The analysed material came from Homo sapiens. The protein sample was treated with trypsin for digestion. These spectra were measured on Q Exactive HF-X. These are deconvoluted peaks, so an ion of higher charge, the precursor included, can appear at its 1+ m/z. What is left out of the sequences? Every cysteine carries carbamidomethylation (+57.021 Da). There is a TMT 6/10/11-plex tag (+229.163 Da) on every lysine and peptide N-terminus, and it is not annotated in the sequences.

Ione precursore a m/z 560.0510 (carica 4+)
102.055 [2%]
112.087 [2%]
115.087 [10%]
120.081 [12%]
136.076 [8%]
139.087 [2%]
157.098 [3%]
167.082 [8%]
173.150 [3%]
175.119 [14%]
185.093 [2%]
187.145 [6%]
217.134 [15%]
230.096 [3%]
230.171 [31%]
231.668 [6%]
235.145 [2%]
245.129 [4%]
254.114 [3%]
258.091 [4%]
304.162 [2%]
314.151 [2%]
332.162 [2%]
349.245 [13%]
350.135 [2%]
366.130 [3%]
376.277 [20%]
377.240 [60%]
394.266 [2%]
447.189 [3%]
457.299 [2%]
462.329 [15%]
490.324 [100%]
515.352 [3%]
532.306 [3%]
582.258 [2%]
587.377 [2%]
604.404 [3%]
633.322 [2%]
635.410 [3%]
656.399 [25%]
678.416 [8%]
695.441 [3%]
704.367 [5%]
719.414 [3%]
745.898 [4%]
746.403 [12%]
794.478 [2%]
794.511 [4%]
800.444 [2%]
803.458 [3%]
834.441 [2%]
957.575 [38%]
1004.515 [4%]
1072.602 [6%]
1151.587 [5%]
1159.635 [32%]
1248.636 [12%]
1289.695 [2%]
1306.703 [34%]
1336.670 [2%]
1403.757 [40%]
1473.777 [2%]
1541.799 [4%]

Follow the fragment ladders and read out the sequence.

The neutral mass calculated from the precursor m/z 560.0510 and charge 4+ is 2236.175 Da.

The y-ion series, read from the C-terminus, with a start of 19.018 (water plus a proton):
y1 175.119: +156.101 = R
y3 695.441: +520.322 = tentatively K(+229.16) + Y, order unknown
y4 794.511: +99.070 = V
y5 957.575: +163.064 = Y
y6 1072.602: +115.027 = D
y7 1159.635: +87.033 = S
y8 1306.703: +147.068 = F
y9 1403.757: +97.054 = P
Mass difference, last y ion to MH+: 833.43 = a gap that this step does not resolve

b series (read from the N-terminus; start 1.007, a proton):
b1 377.240: +376.233 = F with the terminal +229.16
b2 490.324: +113.084 = L/I
b3 587.377: +97.053 = P
b5 834.441: +247.064 = tentatively C(+57.02) + S, order unknown

The steps fix FLP[247.064]PFSDYV[520.322]R, where a mass stands for residues that they leave open. L stands for leucine or isoleucine, which have the same mass.

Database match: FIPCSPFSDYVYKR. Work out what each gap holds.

Gap 247.064 -> C(cam)S (247.063)
Gap 520.322 -> YK(tmt) (520.321)
Total: 2236.176 Da calculated, 2236.175 Da from the precursor.

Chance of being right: 0.99
Fragment assignments: {"y1 +R": 175.119, "y3 +YK": 695.441, "y4 +V": 794.511, "y5 +Y": 957.575, "y6 +D": 1072.602, "y7 +S": 1159.635, "y8 +F": 1306.703, "y9 +P": 1403.757, "y10++ +S": 745.898, "b1 +F": 377.240, "b2 +I": 490.324, "b3 +P": 587.377, "b5 +CS": 834.441, "y2-NH3": 515.352, "y3-NH3": 678.416, "a1": 349.245, "a2": 462.329, "precursor+++": 746.403, "int SP-CO": 157.098, "int SP-H2O": 167.082, "int SP": 185.093, "int PF-CO": 217.134, "int PC-CO": 230.096, "int PF": 245.129, "int PC": 258.091, "int SPF-H2O": 314.151, "int SPF": 332.162, "int FSD": 350.135, "int SDY": 366.130, "int PFSD": 447.189, "imm(R-NH3)": 112.087, "imm(F)": 120.081, "imm(Y)": 136.076, "tag ion": 230.171}